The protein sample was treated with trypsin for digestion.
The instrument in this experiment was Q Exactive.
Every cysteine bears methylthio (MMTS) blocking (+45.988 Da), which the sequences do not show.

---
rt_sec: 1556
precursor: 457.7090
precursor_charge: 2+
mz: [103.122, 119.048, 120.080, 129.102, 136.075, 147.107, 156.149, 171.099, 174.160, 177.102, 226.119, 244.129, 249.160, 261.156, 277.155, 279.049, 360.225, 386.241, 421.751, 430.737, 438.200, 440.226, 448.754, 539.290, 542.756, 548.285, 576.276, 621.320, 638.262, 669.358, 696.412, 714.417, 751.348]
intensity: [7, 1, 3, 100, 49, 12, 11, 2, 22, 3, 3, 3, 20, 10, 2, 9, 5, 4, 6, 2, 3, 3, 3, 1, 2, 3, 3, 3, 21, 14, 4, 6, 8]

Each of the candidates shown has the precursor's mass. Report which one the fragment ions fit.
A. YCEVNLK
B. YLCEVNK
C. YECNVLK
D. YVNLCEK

Answer: B

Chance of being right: 98%
Fragment assignments: 129.10 -> y1-H2O, 136.08 -> Y immonium, 244.13 -> y2-NH3, 249.16 -> a2, 261.16 -> y2, 277.16 -> b2, 360.23 -> y3, 638.26 -> y5, 751.35 -> y6